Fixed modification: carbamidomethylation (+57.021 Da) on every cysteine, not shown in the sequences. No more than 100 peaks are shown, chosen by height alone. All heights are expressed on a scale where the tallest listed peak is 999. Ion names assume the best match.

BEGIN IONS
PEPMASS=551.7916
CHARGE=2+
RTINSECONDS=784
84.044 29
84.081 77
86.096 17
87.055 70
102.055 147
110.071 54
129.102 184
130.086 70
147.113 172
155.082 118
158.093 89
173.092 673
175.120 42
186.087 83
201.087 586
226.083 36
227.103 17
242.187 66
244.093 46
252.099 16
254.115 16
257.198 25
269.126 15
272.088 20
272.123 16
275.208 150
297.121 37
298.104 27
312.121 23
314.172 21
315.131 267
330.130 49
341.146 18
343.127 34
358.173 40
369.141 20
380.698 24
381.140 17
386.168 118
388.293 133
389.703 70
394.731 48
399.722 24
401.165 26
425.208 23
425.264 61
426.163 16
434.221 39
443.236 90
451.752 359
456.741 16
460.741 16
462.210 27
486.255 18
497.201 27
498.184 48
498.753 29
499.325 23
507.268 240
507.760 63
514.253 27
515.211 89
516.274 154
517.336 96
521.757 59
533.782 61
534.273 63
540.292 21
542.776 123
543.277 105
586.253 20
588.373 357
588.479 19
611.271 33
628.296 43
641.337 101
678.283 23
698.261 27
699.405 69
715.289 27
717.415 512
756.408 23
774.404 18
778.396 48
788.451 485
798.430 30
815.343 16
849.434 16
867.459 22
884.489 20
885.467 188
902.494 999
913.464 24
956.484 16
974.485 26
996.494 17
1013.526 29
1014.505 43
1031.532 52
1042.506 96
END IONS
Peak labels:
y(1) +K: 147.11
y(2) +K: 275.21
y(3) +L: 388.29
y(4) +E: 517.34
y(5) +A: 588.37
y(6) +E: 717.42
y(7) +A: 788.45
y(7)^2+: 394.73
y(8) +N: 902.49
y(8)^2+: 451.75
y(9) +E: 1031.53
y(9)^2+: 516.27
b(2) +AE: 201.09
b(3) +N: 315.13
b(4) +A: 386.17
b(5) +E: 515.21
b(6) +A: 586.25
b(7) +E: 715.29
y(1)-H2O: 129.10
y(1)-NH3: 130.09
y(2)-H2O: 257.20
y(4)-H2O: 499.33
y(6)-H2O: 699.41
y(8)-H2O: 884.49
y(8)-NH3: 885.47
y(8)-NH3^2+: 443.24
y(9)-H2O: 1013.53
y(9)-NH3: 1014.51
y(9)-H2O^2+: 507.27
y(9)-NH3^2+: 507.76
b(3)-H2O: 297.12
b(3)-NH3: 298.10
b(4)-NH3: 369.14
b(5)-H2O: 497.20
b(5)-NH3: 498.18
b(7)-NH3: 698.26
a(2): 173.09
a(4): 358.17
internal-NA-CO: 158.09
internal-NA: 186.09
internal-EN-H2O: 226.08
internal-LK: 242.19
internal-EN: 244.09
internal-AEA-H2O: 254.12
internal-AEA: 272.12
internal-EAE-H2O: 312.12
internal-AEL: 314.17
internal-EAE: 330.13
internal-AEAE: 401.17
immonium E-H2O: 84.04
immonium K-NH3: 84.08
immonium L/I: 86.10
immonium N: 87.06
immonium E: 102.06
Best match: AENAEAELKK, very high, 99%
Formula: C46H79N13O18
Theoretical neutral mass: 1101.5666 Da
Precursor mass error: +1.9 ppm
Intensity explained: 81%
Bonds covered: 9 of 9
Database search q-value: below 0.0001
Taxon: Toxoplasma gondii
Precursor neutral mass: 1101.569 Da
Order not shown by the fragments: none

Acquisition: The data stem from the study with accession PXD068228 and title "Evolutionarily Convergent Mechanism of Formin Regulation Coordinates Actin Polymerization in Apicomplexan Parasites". Material from Toxoplasma gondii ME49 was analysed. Experimental condition: strain: ME49; extract: in-gel tryptic digest. Proteolysis: trypsin. The instrument in this experiment was Orbitrap Eclipse.